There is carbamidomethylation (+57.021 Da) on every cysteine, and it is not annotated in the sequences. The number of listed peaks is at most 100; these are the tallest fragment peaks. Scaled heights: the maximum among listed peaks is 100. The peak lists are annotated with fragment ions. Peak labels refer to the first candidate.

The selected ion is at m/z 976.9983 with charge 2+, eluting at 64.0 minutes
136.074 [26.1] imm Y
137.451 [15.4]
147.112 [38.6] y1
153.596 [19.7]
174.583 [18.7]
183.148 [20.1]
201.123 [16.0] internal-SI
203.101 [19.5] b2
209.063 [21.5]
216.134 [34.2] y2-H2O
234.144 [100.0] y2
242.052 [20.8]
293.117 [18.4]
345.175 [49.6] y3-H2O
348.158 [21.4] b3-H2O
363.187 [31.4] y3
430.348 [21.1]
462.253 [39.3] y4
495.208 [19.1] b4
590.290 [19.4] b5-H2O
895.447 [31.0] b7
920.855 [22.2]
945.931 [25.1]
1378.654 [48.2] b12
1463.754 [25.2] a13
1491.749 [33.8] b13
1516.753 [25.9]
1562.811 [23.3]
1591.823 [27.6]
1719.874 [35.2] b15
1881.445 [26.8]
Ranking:
- TTYEIMRPESIGLVESK	very high
Molecular formula: C85H141N21O29S | Error: -5.3 ppm | Intensity explained: 66% | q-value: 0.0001 | Protein match: 2-isopropylmalate synthase (leuA, A0A0K2G8K3) | Protein positions: 309-325 | Species: Nitrospira moscoviensis | Precursor neutral mass: 1951.982 Da | Order not shown by the fragments: Y3-E4, I5-R7, P8-G12

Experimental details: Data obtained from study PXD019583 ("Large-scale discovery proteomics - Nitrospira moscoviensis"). The sample was sourced from Nitrospira moscoviensis. Recorded for this sample: run type: fraction series; strain: M-1; genome: NZ_CP011801.1; material: cells; medium: NOB mineral salts medium with nitrite; setting: membrane bioreactor, steady state; extract: soluble protein fraction, high pH reversed-phase fractionated; fraction: high pH fraction 4. Digestion was done with trypsin. Tandem mass spectra were obtained on Q Exactive.